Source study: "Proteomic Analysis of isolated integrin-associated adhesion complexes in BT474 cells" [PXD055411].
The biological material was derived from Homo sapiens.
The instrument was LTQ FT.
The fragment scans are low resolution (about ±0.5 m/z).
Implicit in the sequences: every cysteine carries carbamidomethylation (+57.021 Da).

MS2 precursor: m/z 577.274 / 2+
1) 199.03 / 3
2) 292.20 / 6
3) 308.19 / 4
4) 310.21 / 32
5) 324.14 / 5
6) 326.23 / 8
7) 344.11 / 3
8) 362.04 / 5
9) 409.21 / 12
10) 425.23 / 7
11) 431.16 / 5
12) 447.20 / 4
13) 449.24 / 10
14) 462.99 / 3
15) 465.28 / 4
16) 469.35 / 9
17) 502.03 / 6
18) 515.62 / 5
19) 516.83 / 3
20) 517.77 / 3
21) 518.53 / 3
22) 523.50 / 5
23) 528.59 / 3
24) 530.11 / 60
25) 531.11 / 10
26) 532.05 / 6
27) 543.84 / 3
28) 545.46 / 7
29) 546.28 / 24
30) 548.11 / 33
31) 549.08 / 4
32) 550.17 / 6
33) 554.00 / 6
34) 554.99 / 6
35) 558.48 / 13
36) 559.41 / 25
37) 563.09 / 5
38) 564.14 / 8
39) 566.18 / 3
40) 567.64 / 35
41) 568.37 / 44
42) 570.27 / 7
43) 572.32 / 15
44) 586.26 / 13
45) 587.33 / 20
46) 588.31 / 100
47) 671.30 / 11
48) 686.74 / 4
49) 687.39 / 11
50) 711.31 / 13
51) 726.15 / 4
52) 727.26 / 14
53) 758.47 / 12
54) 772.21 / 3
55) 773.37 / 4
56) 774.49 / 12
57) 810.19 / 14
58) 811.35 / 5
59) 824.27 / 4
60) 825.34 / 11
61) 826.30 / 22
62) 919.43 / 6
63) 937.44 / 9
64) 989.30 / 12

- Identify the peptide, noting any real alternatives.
  ESYSVYVYK[Oxidation] (confidence 0.99)

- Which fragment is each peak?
  y2 (326.23) | y3 (425.23) | y4 (588.31) | y5 (687.39) | y6 (774.49) | y7 (937.44) | y7^2+ (469.35) | b5 (566.18) | y2-H2O (308.19) | y4-H2O (570.27) | y7-H2O (919.43) | b2-H2O (199.03) | b3-H2O (362.04) | b4-H2O (449.24) | b5-H2O (548.11) | b6-H2O (711.31) | parent-H2O^2+ (568.37) | b5-H2O isotope (549.08)

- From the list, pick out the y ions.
  y2, y3, y4, y5, y6 and y7.

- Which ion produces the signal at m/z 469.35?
  At m/z 469.35 the ion is y7^2+, which denotes the last 7 residues (YSVYVYK), charge 2+.

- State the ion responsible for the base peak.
  m/z 588.31, ion y4, the last 4 residues (YVYK), charge 1+.

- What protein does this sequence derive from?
  Histone H2B type 1-D (H2BC5, P58876), residues 36 to 44; number of other genes with the same peptide: 8.